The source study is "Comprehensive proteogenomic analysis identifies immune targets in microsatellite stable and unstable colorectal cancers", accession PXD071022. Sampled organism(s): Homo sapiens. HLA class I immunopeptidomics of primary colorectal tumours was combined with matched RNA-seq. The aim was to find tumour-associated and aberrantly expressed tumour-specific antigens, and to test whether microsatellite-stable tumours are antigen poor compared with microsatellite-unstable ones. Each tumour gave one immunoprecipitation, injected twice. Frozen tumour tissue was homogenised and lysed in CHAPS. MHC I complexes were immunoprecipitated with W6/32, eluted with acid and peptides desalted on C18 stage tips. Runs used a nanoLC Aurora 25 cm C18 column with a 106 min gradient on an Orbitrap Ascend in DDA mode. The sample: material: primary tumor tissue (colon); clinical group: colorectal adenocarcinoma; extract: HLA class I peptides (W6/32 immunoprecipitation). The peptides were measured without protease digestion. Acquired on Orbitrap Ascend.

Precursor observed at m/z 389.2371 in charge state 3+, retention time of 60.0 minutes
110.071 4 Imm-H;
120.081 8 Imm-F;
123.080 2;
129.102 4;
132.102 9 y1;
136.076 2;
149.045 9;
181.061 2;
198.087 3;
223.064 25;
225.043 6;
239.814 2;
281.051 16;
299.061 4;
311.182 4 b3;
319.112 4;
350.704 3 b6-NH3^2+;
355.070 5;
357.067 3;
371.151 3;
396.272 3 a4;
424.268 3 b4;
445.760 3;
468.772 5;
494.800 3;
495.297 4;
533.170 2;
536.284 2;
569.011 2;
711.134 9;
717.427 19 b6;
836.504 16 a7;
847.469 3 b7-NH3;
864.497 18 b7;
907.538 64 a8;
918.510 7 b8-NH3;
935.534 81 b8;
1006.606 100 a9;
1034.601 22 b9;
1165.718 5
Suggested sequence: RPGLHRFAVL
ID confidence: 99%
Calculated mass: 1164.6880 Da
Intensity explained: 75%
Cleavages seen: 6 of 9
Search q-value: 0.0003
Source protein: IgGFc-binding protein (FCGBP, Q9Y6R7)
Species: Homo sapiens
Precursor neutral mass: 1164.689 Da